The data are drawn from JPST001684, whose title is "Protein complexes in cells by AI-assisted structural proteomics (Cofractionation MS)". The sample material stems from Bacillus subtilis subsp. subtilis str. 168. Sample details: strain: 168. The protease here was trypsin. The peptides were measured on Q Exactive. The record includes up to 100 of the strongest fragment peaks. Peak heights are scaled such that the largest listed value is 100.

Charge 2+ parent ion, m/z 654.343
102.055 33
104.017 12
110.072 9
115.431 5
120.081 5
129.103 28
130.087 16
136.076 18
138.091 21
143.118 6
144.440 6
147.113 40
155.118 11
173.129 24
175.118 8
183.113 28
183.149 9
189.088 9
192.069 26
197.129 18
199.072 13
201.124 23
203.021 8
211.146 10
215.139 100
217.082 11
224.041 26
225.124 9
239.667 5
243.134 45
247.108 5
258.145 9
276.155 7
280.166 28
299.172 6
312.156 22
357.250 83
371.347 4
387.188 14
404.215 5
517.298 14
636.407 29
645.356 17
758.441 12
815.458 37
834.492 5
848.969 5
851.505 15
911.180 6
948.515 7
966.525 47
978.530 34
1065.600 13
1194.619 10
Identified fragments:
147.113 y1
276.155 y2
404.215 y3
517.298 y4
645.356 y5
758.441 y6
815.458 y7
978.530 y8
201.124 b2
129.103 y1-18
130.087 y1-17
258.145 y2-18
387.188 y3-17
183.113 b2-18
312.156 b3-18
173.129 a2
299.172 int GLQ
102.055 imm. E
136.076 imm. Y
Putative peptide: LSEYGLQLQEK
Confidence in the match: 99%
Molecular formula: C58H94N14O20
Monoisotopic mass: 1306.6769 Da
Share of listed intensity explained: 38%
Cleavages seen: 9 of 10
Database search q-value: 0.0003
Protein: Small ribosomal subunit protein uS4 (rpsD, P21466)
Species: Bacillus subtilis
Residues whose order the peaks leave open: L1-S2